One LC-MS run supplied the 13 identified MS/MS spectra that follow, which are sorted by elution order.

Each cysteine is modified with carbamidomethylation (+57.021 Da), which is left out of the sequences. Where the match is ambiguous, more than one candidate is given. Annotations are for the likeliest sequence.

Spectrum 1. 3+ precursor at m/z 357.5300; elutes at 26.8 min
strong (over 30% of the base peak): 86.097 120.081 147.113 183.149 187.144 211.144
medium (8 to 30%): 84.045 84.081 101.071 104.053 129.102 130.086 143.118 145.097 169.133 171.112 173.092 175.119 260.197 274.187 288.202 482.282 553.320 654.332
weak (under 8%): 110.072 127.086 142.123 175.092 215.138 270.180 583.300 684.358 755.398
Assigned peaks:
175.119: y1 +R
288.202: y2 +L
482.282: y4 +GH
553.320: y5 +A
684.358: y6 +M
755.398: y7 +A
215.138: b2 +TL
187.144: a2
86.097: L/I immonium
104.053: M immonium
110.072: H immonium
Best match: TLTAMAGHLR - firm

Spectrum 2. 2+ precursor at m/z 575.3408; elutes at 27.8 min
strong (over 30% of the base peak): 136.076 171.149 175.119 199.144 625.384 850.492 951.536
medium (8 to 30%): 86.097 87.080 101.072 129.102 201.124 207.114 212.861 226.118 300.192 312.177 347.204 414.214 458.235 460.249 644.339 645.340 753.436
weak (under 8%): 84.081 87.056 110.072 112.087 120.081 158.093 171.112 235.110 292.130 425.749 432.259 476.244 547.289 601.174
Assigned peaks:
175.119: y1 +R
312.177: y2 +H
625.384: y5 +TVL
753.436: y6 +Q
850.492: y7 +P
425.749: y7++
951.536: y8 +T
199.144: b2 +VV
300.192: b3 +T
158.093: y1-NH3
171.149: a2
201.124: int(VT)
226.118: int(PQ)
86.097: L/I immonium
101.072: Q immonium
110.072: H immonium
112.087: R-NH3 immonium
Best match: VVTPQTVLHR - firm

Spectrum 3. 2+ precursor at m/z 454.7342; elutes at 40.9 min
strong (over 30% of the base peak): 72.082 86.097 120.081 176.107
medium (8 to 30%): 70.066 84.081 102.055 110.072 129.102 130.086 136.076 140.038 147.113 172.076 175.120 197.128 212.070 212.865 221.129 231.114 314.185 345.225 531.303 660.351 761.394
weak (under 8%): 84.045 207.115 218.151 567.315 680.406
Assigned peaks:
175.120: y1 +R
345.225: y3 +VA
531.303: y4 +W
660.351: y5 +E
761.394: y6 +T
231.114: b2-H2O
221.129: a2
72.082: V immonium
84.045: E-H2O immonium
102.055: E immonium
120.081: F immonium
Best match: FTEWVAR - firm

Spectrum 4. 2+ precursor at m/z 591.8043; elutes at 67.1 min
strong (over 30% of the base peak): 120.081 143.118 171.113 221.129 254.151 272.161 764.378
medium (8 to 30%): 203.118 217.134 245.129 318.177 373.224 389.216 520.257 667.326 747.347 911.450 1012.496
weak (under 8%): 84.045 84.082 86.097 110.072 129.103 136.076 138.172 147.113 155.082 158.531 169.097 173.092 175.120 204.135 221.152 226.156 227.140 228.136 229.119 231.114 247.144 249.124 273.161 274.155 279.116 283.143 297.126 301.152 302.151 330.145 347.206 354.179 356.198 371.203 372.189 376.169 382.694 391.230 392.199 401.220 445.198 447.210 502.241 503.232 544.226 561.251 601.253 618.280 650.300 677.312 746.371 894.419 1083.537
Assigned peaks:
147.113: y1 +K
204.135: y2 +G
318.177: y3 +N
389.216: y4 +A
520.257: y5 +M
667.326: y6 +F
764.378: y7 +P
382.694: y7++
911.450: y8 +F
1012.496: y9 +T
1083.537: y10 +A
171.113: b2 +VA
272.161: b3 +T
129.103: y1-H2O
301.152: y3-NH3
371.203: y4-H2O
372.189: y4-NH3
503.232: y5-NH3
650.300: y6-NH3
747.347: y7-NH3
894.419: y8-NH3
254.151: b3-H2O
401.220: b4-H2O
143.118: a2
155.082: int(AT-H2O)
173.092: int(AT)
217.134: int(FP-CO)
221.129: int(TF-CO)
231.114: int(TF-H2O)
245.129: int(FP)
249.124: int(TF)
279.116: int(FM)
376.169: int(PFM)
392.199: int(FPF)
447.210: int(PFMA)
561.251: int(PFMAN)
84.082: K-NH3 immonium
120.081: F immonium
Best match: VATFPFMANGK - firm

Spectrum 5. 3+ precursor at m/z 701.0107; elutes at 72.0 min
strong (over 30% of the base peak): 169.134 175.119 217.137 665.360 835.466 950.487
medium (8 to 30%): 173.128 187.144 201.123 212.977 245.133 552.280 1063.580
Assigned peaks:
175.119: y1 +R
552.280: y4 +YVD
665.360: y5 +L
835.466: y7 +GI
950.487: y8 +D
1063.580: y9 +L
245.133: b2 +IM
217.137: a2
Best match: IMQHEFDHLDGILYVDR - good

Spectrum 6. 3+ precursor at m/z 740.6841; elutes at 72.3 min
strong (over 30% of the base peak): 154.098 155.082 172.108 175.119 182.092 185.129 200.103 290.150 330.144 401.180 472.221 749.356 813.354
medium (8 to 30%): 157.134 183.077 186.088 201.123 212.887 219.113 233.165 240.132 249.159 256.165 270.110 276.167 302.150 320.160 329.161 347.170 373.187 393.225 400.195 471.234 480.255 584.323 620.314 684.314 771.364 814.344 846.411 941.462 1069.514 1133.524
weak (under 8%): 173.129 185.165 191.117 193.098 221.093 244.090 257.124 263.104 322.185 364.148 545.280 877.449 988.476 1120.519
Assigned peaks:
175.119: y1 +R
322.185: y2 +F
393.225: y3 +A
480.255: y4 +S
684.314: y6 +GM[+15.9949]
813.354: y7 +E
941.462: y8 +K
471.234: y8++
1069.514: y9 +Q
200.103: b2 +QA
347.170: b3 +F
620.314: y6-CH4SO
749.356: y7-CH4SO
877.449: y8-CH4SO
182.092: b2-H2O
183.077: b2-NH3
329.161: b3-H2O
330.144: b3-NH3
400.195: b4-H2O
401.180: b4-NH3
472.221: b5-NH3
584.323: b6-H2O
846.411: b8-H2O
1133.524: b11-H2O
172.108: a2
157.134: int(AL-CO)
185.129: int(AL)
191.117: int(AF-CO)
219.113: int(AF)
256.165: int(AAL)
263.104: int(FD)
290.150: int(AFA)
364.148: int(FDT)
Best match: QAFAALFDTADQKEGM[+15.9949]SAFR - firm

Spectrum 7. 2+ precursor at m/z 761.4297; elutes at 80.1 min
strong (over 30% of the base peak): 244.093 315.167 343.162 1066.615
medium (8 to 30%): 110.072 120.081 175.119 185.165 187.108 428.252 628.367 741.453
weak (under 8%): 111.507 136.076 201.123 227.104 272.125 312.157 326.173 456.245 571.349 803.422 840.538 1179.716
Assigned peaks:
571.349: y5
628.367: y6 +G
741.453: y7 +L
1066.615: y10 +PEV
244.093: b3 +AGD
343.162: b4 +V
456.245: b5 +I
315.167: a4
428.252: a5
227.104: int(PE)
272.125: int(GDV)
326.173: int(PEV)
Best match: AGDVIPEVLGPVVEK - good

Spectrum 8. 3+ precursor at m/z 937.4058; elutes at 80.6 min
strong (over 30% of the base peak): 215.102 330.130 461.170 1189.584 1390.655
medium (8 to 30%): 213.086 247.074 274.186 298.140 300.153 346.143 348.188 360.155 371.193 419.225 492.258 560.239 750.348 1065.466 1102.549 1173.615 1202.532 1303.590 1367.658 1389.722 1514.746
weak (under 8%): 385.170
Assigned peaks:
348.188: y3 +SNK
419.225: y4 +A
215.102: b2 +DV
330.130: b3 +D
461.170: b4 +M
560.239: b5 +V
346.143: int(VDM)
Best match: DVDMVVYDEDFDYDDAAKDAVASNK - good

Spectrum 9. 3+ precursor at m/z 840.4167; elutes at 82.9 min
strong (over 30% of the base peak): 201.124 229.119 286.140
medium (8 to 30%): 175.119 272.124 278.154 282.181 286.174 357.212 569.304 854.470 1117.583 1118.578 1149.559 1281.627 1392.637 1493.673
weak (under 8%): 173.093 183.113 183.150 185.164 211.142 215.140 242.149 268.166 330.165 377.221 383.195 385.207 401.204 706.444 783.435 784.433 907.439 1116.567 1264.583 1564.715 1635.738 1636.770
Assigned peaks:
278.154: y2 +MK
377.221: y3 +V
1149.559: y10
1264.583: y11 +D
1392.637: y13 +GA
1493.673: y14 +T
1564.715: y15 +A
1635.738: y16 +A
229.119: b2 +DL
286.140: b3 +G
385.207: b4 +V
201.124: a2
357.212: a4
173.093: int(TA)
215.140: int(LT)
242.149: int(AVA)
268.166: int(LTA-H2O)
272.124: int(GVD)
286.174: int(LTA)
330.165: int(DLT)
401.204: int(DLTA)
Best match: DLGVDLTAVAATGADGEVTRDDVMK - good

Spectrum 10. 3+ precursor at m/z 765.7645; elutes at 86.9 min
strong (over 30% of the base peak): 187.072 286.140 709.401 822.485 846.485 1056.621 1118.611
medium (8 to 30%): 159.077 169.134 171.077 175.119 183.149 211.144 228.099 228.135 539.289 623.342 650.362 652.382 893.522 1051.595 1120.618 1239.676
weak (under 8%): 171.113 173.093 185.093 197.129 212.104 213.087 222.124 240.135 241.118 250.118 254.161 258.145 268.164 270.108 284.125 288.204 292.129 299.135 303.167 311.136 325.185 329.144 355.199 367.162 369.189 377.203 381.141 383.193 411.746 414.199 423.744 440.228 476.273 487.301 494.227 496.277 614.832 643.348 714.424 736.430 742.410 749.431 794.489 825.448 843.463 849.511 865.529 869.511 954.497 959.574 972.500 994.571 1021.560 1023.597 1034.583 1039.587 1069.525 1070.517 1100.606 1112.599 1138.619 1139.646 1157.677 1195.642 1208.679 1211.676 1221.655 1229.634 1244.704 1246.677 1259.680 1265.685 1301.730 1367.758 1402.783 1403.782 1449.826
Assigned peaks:
175.119: y1 +R
288.204: y2 +L
487.301: y4 +QA
650.362: y5 +Y
749.431: y6 +V
846.485: y7 +P
423.744: y7++
959.574: y8 +L
1056.621: y9 +P
1157.677: y10 +T
1244.704: y11 +S
1301.730: y12 +G
1402.783: y13 +T
1021.560: y20++
254.161: b2 +RP
369.189: b3 +D
440.228: b4 +A
539.289: b5 +V
652.382: b6 +L
709.401: b7 +G
355.199: b7++
822.485: b8 +L
411.746: b8++
893.522: b9 +A
994.571: b10 +T
1051.595: b11 +G
1138.619: b12 +S
1239.676: b13 +T
1449.826: b15 +PL
1039.587: y9-NH3
1139.646: y10-H2O
212.104: b4-NH3++
1120.618: b12-H2O
1221.655: b13-H2O
794.489: a8
865.529: a9
1023.597: a11
1211.676: a13
159.077: int(TG)
169.134: int(PV-CO)
171.113: int(AV)
173.093: int(AT)
183.149: int(PL-CO)
185.093: int(PD-CO)
187.072: int(DA)
197.129: int(PV)
211.144: int(PL)
213.087: int(PD)
284.125: int(PDA)
286.140: int(DAV)
292.129: int(YQ)
383.193: int(PDAV)
496.277: int(PDAVL)
1403.782: y13 13C
Best match: RPDAVLGLATGSTPLPVYQALR - firm

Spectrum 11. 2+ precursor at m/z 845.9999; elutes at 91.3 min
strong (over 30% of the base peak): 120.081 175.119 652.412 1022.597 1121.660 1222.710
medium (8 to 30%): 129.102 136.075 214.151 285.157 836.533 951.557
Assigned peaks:
175.119: y1 +R
652.412: y6
836.533: y8 +AL
951.557: y9 +D
1022.597: y10 +A
1121.660: y11 +V
1222.710: y12 +T
285.157: b4
Best match: AGGVALTVADALPAPLVR - good

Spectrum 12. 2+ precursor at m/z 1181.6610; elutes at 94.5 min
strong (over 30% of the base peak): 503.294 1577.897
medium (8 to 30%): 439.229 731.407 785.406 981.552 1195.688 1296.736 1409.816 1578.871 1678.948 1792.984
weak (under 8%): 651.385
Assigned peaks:
503.294: y4
731.407: y6 +LD
981.552: y8 +HL
1195.688: y10 +TL
1296.736: y11 +T
1409.816: y12 +L
1577.897: y14 +PA
1678.948: y15 +T
1792.984: y16 +N
785.406: b7
439.229: b4-H2O
Best match: LNQTLNTPALTTLHLLDSQLR - good

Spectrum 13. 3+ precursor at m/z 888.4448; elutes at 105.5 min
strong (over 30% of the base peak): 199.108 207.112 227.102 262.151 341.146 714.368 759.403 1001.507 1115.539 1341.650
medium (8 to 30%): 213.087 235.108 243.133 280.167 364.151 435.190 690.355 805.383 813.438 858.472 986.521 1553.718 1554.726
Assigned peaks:
262.151: y2 +SR
690.355: y5 +LWE
805.383: y6 +D
1001.507: y8 +PV
1115.539: y9 +N
1341.650: y11 +PE
1553.718: y13 +PD
714.368: b7
813.438: b8 +V
199.108: int(PT)
213.087: int(PD)
227.102: int(PE)
243.133: int(LE)
341.146: int(PEN)
1554.726: y13 13C
Best match: VSGVLEEVPTVPDPENPVDLWESR - good

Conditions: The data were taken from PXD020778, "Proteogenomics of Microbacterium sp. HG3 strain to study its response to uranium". Organism of origin: Microbacterium sp. Sample conditions: strain: HG3. The proteins were cleaved with trypsin. For these measurements the instrument was Q Exactive HF.